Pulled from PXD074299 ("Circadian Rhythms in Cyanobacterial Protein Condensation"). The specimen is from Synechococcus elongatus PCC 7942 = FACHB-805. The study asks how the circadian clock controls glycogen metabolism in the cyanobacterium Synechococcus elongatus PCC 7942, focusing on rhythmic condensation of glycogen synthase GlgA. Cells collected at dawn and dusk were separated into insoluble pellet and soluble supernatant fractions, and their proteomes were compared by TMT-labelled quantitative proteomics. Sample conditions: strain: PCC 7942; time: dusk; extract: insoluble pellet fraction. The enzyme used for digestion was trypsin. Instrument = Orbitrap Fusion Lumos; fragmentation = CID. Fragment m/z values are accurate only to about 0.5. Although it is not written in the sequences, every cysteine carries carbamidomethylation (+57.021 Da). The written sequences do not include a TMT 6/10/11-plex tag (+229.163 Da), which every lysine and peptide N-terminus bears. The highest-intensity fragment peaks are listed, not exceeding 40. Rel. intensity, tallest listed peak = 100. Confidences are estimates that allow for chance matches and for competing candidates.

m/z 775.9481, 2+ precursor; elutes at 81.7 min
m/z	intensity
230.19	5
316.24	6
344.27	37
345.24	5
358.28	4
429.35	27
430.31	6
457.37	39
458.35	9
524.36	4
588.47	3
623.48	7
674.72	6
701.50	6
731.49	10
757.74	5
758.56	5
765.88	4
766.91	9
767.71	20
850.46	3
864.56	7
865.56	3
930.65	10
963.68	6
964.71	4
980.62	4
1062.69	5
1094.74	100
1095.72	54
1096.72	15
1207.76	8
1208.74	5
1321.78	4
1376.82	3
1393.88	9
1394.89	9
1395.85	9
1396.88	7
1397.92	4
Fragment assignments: a1 at 316.24, b1 at 344.27, a2 at 429.35, b2 at 457.37, b2 13C at 458.35, y6 at 588.47, b4 at 701.50, p-18(2+) at 766.91, p-17(2+) at 767.71, y8 at 850.46, b5 at 864.56, b5 13C at 865.56, b6 at 963.68, b6 13C at 964.71, y9-17 at 980.62, b7 at 1062.69, y10 at 1094.74, y10 13C at 1095.72, y11 at 1207.76, y11 13C at 1208.74, b11 at 1376.82
Match: NIPFYVVSGGLR
Confidence: high, 99%
Mods: only the fixed ones | Formula: C70[13C]4H116N17[15N]O18 | Mass error: -0.2 ppm | Share of listed intensity explained: 74% | Backbone bonds with an ion: 7 of 11 | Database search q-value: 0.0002 | Protein match: 2-hydroxy-3-keto-5-methylthiopentenyl-1-phosphate phosphatase (Synpcc7942_0510, Q31QX7)